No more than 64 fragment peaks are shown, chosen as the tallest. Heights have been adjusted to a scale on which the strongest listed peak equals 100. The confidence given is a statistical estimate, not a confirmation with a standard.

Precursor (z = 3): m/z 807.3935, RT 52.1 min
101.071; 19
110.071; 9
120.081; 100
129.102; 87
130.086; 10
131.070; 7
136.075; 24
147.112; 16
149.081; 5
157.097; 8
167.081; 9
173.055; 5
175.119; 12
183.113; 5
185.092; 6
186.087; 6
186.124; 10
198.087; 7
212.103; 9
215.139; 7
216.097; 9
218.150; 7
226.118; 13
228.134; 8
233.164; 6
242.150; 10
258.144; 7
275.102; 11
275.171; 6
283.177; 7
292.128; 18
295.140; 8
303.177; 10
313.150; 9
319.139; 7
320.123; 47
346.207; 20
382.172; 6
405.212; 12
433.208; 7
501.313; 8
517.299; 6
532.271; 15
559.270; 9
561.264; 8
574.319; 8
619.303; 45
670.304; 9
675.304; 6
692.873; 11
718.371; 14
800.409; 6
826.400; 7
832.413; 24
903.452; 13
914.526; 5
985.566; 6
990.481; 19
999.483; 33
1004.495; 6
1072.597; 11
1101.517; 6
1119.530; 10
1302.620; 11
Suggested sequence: NGFIQSLKDDPSQSANVSGEAQK
Posterior probability: 75%
Competing matches: anything else (25%)
Observed mass: 2419.159 Da
Labelled peaks: 147.112 y1+, 275.171 y2+, 346.207 y3+, 532.271 y5+, 619.303 y6+, 718.371 y7+, 832.413 y8+, 903.452 y9+, 990.481 y10+, 319.139 b3+, 1302.620 b12+, 129.102 y1-H2O+, 130.086 y1-NH3+, 258.144 y2-NH3+, 1101.517 b10-NH3+, 295.140 internal-PSQ-H2O, 313.150 internal-PSQ, 101.071 immonium Q, 120.081 immonium F

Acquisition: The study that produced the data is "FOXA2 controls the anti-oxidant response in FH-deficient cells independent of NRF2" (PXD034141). Sampled organism(s): Mus musculus. Sample details: strain: Fh1fl/fl cell line; material: cells; genotype: wild type (Fh1 floxed); time: 48 hours culture; extract: RIME immunoprecipitation, on-bead tryptic digest. Proteins were subjected to digestion with trypsin. MS instrument: Q Exactive HF | fragmentation: HCD.